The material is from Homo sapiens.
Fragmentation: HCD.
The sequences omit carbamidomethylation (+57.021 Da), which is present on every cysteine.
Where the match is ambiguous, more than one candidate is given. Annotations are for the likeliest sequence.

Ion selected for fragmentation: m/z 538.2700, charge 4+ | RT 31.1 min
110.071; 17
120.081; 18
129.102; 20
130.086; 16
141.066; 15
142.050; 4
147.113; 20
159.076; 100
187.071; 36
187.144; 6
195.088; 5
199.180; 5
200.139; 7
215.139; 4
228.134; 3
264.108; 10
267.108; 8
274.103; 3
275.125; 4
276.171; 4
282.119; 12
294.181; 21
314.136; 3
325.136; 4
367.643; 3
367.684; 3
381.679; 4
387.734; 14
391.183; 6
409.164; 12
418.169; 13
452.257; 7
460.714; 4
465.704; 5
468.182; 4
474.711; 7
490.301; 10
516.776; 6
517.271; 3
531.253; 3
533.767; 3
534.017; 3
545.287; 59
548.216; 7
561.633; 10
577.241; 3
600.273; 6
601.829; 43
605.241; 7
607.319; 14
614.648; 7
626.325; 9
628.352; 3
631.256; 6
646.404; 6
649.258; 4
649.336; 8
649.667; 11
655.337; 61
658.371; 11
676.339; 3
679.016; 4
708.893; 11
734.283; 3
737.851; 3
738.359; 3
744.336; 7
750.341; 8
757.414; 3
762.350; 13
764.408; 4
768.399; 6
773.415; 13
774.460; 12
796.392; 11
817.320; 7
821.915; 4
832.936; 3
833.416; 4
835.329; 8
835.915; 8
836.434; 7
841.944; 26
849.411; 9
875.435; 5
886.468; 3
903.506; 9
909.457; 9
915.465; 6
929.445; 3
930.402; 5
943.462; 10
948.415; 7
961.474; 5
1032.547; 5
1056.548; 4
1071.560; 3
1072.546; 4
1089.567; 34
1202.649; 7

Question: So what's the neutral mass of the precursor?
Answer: Using (m/z − 1.00728) × 4, the mass is 2149.051 Da.

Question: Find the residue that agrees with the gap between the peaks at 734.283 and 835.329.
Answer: gap=101.046; residue=threonine (T); residue mass=101.048

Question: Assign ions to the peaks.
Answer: y1 +K 147.113, y2 +F 294.181, y4 +PV 490.301, y5 +R 646.404, y6 +Q 774.460, y6^2 387.734, y7 +E 903.506, y7^2 452.257, y8 +E 1032.547, y8^2 516.776, y9 +G 1089.567, y9^2 545.287, y10 +I 1202.649, y10^2 601.829, y11^2 +L 658.371, y12^2 +T 708.893, y13^2 +E 773.415, y14^2 +H 841.944, y14^3 561.633, y15^3 +H 607.319, y16^3 +G 626.325, y17^3 +S 655.337, y18^3 +A 679.016, b2 +DA 187.071, b3 +S 274.103, b5 +GH 468.182, b6 +H 605.241, b7 +E 734.283, b7^2 367.643, b8 +T 835.329, b8^2 418.169, b9 +L 948.415, b9^2 474.711, b10^2 +I 531.253, y1-H2O 129.102, y1-NH3 130.086, y2-H2O 276.171, y7-NH3 886.468, y9-H2O 1071.560, y9-NH3 1072.546, y13-H2O^2 764.408, y14-H2O^2 832.936, b8-H2O 817.320, b8-H2O^2 409.164, b9-H2O 930.402, b9-H2O^2 465.704, a2 159.076, p-H2O^4 533.767, p-NH3^4 534.017, internal-TL-CO 187.144, internal-GH 195.088, internal-TL 215.139, internal-SGH-H2O 264.108, internal-HE 267.108, internal-HH 275.125, internal-SGH 282.119, Imm-H 110.071, Imm-F 120.081

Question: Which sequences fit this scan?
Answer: DASGHHETLIGEEQRPVFK, probability 99%

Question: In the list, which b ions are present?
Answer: b2, b3, b5, b6, b7, b8, b9 and b10.

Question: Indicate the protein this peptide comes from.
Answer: KICSTOR complex protein ITFG2 (ITFG2, Q969R8), residues 102 to 120.

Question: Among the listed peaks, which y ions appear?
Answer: y1, y2, y4, y5, y6, y7, y8, y9, y10, y11, y12, y13, y14, y15, y16, y17 and y18.

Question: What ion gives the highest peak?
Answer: The peak at m/z 159.076 is a2: the first 2 residues (DA), charge 1+, minus CO.